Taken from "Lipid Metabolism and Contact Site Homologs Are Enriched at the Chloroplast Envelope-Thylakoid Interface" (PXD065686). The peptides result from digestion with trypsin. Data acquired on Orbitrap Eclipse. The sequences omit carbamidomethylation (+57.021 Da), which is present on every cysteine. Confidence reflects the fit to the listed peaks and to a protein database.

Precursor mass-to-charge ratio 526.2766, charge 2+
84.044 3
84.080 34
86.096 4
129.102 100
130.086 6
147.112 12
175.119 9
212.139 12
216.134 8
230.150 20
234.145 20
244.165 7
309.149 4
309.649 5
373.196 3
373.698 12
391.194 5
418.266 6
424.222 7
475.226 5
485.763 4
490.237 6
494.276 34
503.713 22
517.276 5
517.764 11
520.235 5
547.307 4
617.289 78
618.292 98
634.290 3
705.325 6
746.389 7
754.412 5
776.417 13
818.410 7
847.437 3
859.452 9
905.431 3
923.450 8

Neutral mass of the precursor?
The calculation (m/z − 1.00728) × 2 returns 1050.539 Da.

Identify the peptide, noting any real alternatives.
{"KM(+15.99)TQEAISK": "99%"}

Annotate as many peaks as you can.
{"y1": 147.112, "y2": 234.145, "y4": 418.266, "y5": 547.307, "y7": 776.417, "y8": 923.450, "b5": 634.290, "b6": 705.325, "b7": 818.410, "b8": 905.431, "y1-H2O": 129.102, "y1-NH3": 130.086, "y2-H2O": 216.134, "y8-CH4SO": 859.452, "b2-CH4SO": 212.139, "b7-CH4SO": 754.412, "parent-CH4SO^2": 494.276, "parent-H2O^2": 517.276, "parent-NH3^2": 517.764, "imm(E-H2O)": 84.044, "imm(K-NH3)": 84.080, "imm(L/I)": 86.096}

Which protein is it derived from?
Mitochondrial import receptor subunit tom20 (KIW84_012257, A0A9D5GWG0, Pisum sativum), residues 56 to 64.

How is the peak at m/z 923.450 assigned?
For m/z 923.450, the assignment is y8: the last 8 residues (MTQEAISK), charge 1+.

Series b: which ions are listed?
b5, b6, b7 and b8.

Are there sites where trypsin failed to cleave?
1, on the C-terminal side of K1.